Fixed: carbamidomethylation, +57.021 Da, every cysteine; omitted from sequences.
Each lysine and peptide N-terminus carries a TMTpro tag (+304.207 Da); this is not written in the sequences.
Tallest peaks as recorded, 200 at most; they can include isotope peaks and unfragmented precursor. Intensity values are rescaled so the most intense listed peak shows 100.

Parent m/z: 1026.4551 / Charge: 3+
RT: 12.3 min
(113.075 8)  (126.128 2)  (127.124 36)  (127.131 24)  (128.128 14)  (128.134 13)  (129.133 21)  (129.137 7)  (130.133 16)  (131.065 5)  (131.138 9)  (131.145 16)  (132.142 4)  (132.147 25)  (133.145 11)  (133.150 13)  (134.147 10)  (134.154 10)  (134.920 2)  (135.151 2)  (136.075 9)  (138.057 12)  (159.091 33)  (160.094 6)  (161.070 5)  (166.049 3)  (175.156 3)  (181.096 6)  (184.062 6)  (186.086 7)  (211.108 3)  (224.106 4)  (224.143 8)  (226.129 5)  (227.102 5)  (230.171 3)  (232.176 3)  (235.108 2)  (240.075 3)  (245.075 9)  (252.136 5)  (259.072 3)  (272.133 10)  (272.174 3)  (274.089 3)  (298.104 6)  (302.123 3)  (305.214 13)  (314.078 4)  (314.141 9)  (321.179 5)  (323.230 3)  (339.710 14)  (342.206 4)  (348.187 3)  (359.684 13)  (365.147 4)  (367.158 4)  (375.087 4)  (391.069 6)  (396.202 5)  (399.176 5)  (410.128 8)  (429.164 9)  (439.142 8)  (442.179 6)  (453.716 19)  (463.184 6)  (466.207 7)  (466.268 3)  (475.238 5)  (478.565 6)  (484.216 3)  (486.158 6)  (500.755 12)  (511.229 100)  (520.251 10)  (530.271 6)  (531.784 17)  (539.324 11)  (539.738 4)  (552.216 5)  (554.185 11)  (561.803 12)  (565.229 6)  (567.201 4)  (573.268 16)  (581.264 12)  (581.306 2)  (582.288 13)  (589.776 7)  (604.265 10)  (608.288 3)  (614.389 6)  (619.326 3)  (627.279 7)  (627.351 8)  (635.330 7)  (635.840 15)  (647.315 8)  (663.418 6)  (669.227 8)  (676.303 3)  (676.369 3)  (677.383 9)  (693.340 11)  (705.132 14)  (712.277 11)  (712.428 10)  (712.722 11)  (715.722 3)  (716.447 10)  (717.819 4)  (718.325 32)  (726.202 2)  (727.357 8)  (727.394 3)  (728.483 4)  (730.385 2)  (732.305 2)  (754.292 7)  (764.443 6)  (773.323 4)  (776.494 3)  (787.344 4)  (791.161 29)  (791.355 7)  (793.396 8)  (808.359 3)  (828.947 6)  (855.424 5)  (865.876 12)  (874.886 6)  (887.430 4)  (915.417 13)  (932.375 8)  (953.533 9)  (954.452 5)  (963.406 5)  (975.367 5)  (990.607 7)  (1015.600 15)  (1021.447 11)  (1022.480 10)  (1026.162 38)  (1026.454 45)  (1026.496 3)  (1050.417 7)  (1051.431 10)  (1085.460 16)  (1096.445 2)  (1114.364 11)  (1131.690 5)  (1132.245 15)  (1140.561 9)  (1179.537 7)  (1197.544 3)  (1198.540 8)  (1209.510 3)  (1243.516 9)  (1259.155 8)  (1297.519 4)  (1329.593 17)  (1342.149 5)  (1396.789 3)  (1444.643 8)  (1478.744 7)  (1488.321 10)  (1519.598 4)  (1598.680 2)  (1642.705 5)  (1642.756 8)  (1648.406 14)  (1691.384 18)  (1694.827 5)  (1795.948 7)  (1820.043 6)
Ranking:
- YAHDDDWIDPTDMLNYDAASGTMR - very likely
PTMs: only the fixed ones
Error: -2.2 ppm
Backbone bonds with an ion: 14 of 23
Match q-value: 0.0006
Protein: Chloride channel CLIC-like protein 1 (CLCC1, Q96S66)
Organism: Homo sapiens
Neutral mass: 3076.343 Da
Peptide ends: one end was not made by the enzyme
Order taken from the database: Y1-A2, I8-D9, N15-Y16, A18-R24
Assignments:
126.128: reporter
127.124: reporter
127.131: reporter
128.128: reporter
128.134: reporter
129.133: reporter
129.137: reporter
130.133: reporter
131.138: reporter
131.145: reporter
132.142: reporter
132.147: reporter
133.145: reporter
133.150: reporter
134.147: reporter
134.154: reporter
135.151: reporter
136.075: imm(Y)
159.091: imm(W)
160.094: imm(W) M+1
224.106: y4-NH3 2+
305.214: tag ion
396.202: b4 2+
453.716: b5 2+
511.229: b6 2+
539.324: b2
604.265: b7 2+
676.303: y7-NH3
676.369: b3
693.340: y7
718.325: b9 2+
773.323: y14 2+
808.359: y8
865.876: b12-H2O 2+
874.886: b12 2+
1021.447: b6
1026.454: parent 3+
1085.460: y10
1198.540: y11
1329.593: y12
1444.643: y13
1642.705: y15

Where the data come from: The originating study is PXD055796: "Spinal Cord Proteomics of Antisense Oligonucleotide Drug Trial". The sample comes from Homo sapiens. Conditions of this sample: run type: fraction series; material: spinal cord tissue; extract: high-pH reversed-phase peptide fraction; fraction: 54. Cleaved with trypsin. Fragment spectra were generated by HCD and measured on Orbitrap Astral.